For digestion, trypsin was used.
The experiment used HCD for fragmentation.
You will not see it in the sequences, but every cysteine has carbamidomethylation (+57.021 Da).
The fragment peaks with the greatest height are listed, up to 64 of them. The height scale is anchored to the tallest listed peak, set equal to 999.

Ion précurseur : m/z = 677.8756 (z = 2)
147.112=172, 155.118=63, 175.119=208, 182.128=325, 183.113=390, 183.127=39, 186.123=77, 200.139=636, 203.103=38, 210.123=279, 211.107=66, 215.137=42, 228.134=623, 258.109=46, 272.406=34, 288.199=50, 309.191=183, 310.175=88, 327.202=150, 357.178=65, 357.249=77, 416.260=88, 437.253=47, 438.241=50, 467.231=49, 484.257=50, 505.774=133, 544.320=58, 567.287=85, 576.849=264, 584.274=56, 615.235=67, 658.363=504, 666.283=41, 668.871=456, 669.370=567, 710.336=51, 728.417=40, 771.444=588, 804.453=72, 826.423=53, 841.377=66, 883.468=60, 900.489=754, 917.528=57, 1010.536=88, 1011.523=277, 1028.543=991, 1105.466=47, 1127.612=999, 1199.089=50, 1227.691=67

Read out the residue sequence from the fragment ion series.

The uncharged mass of the precursor at m/z 677.8756 (2+) is 1353.737 Da.

Start at 19.018 (water plus a proton) and follow the y series from the C-terminus:
y1 175.119: +156.101 = R
y2 288.199: +113.080 = L/I
y3 416.260: +128.061 = Q
y4 544.320: +128.060 = Q
y5 658.363: +114.043 = N
y6 771.444: +113.081 = L/I
y7 900.489: +129.045 = E
y8 1028.543: +128.054 = Q
y9 1127.612: +99.069 = V
Last y -> MH+ (whole peptide): 227.13 = a gap consistent with A + R, or L/I + N, or Q + V

Here is the b series, read from the N-terminus and starting from a proton (1.007):
b2 228.134: +227.127 = a gap consistent with A + R, or L/I + N, or Q + V
b3 327.202: +99.068 = V

These steps get as far as [227.127]VQELNQQLR, leaving the gaps open. Each L may be isoleucine.

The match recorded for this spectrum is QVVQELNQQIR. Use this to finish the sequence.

- QV: calculated 227.127, observed 227.127
Total: 1353.736 Da calculated, 1353.737 Da from the precursor.

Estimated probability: 99%
Explained peaks: 175.119: y1 | 288.199: y2 | 416.260: y3 | 544.320: y4 | 658.363: y5 | 771.444: y6 | 900.489: y7 | 1028.543: y8 | 1127.612: y9 | 228.134: b2 | 327.202: b3 | 883.468: y7-NH3 | 1010.536: y8-H2O | 1011.523: y8-NH3 | 505.774: y8-H2O²⁺ | 210.123: b2-H2O | 211.107: b2-NH3 | 309.191: b3-H2O | 310.175: b3-NH3 | 437.253: b4-H2O | 200.139: a2 | 668.871: precursor-H2O²⁺ | 258.109: int. QE | 357.178: int. VQE | 669.370: precursor-H2O²⁺ iso1